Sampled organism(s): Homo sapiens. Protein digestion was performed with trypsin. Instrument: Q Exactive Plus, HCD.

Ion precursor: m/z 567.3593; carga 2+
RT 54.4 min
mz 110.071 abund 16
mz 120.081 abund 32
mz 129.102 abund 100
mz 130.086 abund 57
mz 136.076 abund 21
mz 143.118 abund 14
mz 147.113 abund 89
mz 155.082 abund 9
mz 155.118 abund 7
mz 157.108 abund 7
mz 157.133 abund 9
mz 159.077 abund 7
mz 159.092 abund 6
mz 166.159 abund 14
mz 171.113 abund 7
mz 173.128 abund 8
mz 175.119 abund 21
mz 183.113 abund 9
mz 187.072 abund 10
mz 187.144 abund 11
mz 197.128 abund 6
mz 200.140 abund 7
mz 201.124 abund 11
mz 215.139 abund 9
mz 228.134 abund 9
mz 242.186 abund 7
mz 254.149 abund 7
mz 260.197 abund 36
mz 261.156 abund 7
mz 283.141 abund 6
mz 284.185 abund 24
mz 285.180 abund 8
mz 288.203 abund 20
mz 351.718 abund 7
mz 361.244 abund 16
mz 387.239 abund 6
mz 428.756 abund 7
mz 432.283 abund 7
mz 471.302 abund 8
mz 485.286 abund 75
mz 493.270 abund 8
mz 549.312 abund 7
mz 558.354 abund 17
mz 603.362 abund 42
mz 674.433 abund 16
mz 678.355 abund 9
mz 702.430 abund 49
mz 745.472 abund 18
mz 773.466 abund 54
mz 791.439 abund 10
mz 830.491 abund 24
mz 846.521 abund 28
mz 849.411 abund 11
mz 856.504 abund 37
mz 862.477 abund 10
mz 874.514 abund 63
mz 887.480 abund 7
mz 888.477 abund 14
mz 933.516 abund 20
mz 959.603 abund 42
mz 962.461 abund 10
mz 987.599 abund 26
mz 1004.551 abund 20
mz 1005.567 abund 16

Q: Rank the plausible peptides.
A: RLLGYVATLK (prob. 99%)

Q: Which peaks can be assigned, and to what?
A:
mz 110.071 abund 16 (?)
mz 120.081 abund 32 (?)
mz 129.102 abund 100 (y1-H2O)
mz 130.086 abund 57 (y1-NH3)
mz 136.076 abund 21 (immonium Y)
mz 143.118 abund 14 (int. LG-CO)
mz 147.113 abund 89 (y1)
mz 155.082 abund 9 (?)
mz 155.118 abund 7 (?)
mz 157.108 abund 7 (?)
mz 157.133 abund 9 (?)
mz 159.077 abund 7 (?)
mz 159.092 abund 6 (?)
mz 166.159 abund 14 (?)
mz 171.113 abund 7 (int. LG)
mz 173.128 abund 8 (?)
mz 175.119 abund 21 (?)
mz 183.113 abund 9 (?)
mz 187.072 abund 10 (?)
mz 187.144 abund 11 (int. TL-CO)
mz 197.128 abund 6 (int. TL-H2O)
mz 200.140 abund 7 (?)
mz 201.124 abund 11 (?)
mz 215.139 abund 9 (int. TL)
mz 228.134 abund 9 (?)
mz 242.186 abund 7 (y2-H2O)
mz 254.149 abund 7 (?)
mz 260.197 abund 36 (y2)
mz 261.156 abund 7 (?)
mz 283.141 abund 6 (?)
mz 284.185 abund 24 (?)
mz 285.180 abund 8 (?)
mz 288.203 abund 20 (?)
mz 351.718 abund 7 (b6^2)
mz 361.244 abund 16 (y3)
mz 387.239 abund 6 (b7^2)
mz 428.756 abund 7 (b8-H2O^2)
mz 432.283 abund 7 (y4)
mz 471.302 abund 8 (?)
mz 485.286 abund 75 (?)
mz 493.270 abund 8 (?)
mz 549.312 abund 7 (?)
mz 558.354 abund 17 (precursor-H2O^2)
mz 603.362 abund 42 (b5)
mz 674.433 abund 16 (a6)
mz 678.355 abund 9 (?)
mz 702.430 abund 49 (b6)
mz 745.472 abund 18 (a7)
mz 773.466 abund 54 (b7)
mz 791.439 abund 10 (?)
mz 830.491 abund 24 (?)
mz 846.521 abund 28 (a8)
mz 849.411 abund 11 (?)
mz 856.504 abund 37 (b8-H2O)
mz 862.477 abund 10 (?)
mz 874.514 abund 63 (b8)
mz 887.480 abund 7 (?)
mz 888.477 abund 14 (?)
mz 933.516 abund 20 (?)
mz 959.603 abund 42 (a9)
mz 962.461 abund 10 (?)
mz 987.599 abund 26 (b9)
mz 1004.551 abund 20 (?)
mz 1005.567 abund 16 (?)
Likely co-fragmented peptide: KAAALEFLNR, charge 2, m/z 566.83; its peaks: y1 175.119, b2 200.140, y4 549.312, y5 678.355, y6 791.439, y7 862.477, y8 933.516, y9 1004.551